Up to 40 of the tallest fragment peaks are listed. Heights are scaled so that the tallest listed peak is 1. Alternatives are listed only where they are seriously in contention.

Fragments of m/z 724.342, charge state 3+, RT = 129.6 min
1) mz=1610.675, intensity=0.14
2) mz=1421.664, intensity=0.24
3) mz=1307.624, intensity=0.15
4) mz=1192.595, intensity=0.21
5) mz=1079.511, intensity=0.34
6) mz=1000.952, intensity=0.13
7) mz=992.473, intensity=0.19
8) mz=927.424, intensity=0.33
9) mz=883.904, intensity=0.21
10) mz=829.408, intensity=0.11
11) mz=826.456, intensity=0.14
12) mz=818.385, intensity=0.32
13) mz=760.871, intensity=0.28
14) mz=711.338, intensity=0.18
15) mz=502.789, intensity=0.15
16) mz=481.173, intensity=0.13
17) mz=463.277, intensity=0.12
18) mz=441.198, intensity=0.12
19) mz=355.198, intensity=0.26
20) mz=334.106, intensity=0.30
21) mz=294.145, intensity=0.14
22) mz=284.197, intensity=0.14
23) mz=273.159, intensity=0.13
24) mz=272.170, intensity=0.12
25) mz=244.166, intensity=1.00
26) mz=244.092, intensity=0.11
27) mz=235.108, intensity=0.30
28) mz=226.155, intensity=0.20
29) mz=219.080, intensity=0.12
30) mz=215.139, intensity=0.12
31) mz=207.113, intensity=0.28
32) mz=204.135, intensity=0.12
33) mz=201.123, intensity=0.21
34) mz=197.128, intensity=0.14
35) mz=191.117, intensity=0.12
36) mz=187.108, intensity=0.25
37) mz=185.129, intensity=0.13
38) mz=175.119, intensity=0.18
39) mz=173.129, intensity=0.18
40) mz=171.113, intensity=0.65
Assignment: VAFSMDVNDLSSFRNDEPK 99%
Formula: C93H143N25O33S
Calculated monoisotopic mass: 2170.0001 Da
Intensity explained: 74%
Bond coverage: 12 of 18
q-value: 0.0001
Order taken from the database: V1-A2, S12-D16, P18-K19
What each peak is:
* 171.113 = b2
* 173.129 = LS-CO internal
* 187.108 = y3++
* 201.123 = LS internal
* 207.113 = FS-CO internal
* 219.080 = SM internal
* 226.155 = y2-H2O
* 235.108 = FS internal
* 244.166 = y2
* 334.106 = SMD internal
* 355.198 = y3-H2O
* 481.173 = FSMD internal
* 711.338 = y12++
* 760.871 = y13++
* 818.385 = y14++
* 883.904 = y15++
* 927.424 = y16++
* 992.473 = y8
* 1000.952 = y17++
* 1079.511 = y9
* 1192.595 = y10
* 1307.624 = y11
* 1421.664 = y12

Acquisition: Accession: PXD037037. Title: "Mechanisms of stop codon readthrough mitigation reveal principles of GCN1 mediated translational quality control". Species listed for the study: Caenorhabditis elegans and Homo sapiens. Enzyme used for proteolysis: trypsin. Acquisition details: instrument Q Exactive HF, fragmentation HCD.